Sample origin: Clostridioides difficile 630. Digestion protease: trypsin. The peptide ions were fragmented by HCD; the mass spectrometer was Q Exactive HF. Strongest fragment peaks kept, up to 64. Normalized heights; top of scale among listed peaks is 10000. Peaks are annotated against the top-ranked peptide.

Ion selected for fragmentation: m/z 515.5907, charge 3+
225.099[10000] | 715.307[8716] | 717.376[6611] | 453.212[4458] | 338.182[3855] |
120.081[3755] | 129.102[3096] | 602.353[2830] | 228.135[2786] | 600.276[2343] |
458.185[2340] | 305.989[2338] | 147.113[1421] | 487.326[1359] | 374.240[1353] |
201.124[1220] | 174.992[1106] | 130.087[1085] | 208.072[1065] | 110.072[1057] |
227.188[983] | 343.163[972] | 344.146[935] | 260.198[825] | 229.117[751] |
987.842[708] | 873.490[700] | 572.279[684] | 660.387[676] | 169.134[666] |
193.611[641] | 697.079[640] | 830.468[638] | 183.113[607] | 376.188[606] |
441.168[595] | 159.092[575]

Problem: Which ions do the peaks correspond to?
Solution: 225.099 = b2, 715.307 = b6, 717.376 = y6, 453.212 = b4, 338.182 = b3, 120.081 = imm(F), 129.102 = y1-H2O, 602.353 = y5, 228.135 = int(LN), 600.276 = b5, 147.113 = y1, 487.326 = y4, 374.240 = y3, 201.124 = int(ID-CO), 130.087 = y1-NH3, 110.072 = imm(H), 343.163 = int(DLN), 344.146 = int(DID), 260.198 = y2, 229.117 = int(ID), 830.468 = y7, 376.188 = int(IDF)

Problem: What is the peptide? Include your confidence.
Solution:
- SHIDFDIDDLNIK [0.99]

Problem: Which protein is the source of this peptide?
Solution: DNA-directed RNA polymerase subunit beta (rpoB, Q18CF1), residues 347 to 359.

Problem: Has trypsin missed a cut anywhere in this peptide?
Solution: No missed sites.

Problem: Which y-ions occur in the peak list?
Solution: y1, y2, y3, y4, y5, y6 and y7.

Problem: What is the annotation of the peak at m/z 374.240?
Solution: Identity of m/z 374.240: y3 - the last 3 residues (NIK), charge 1+.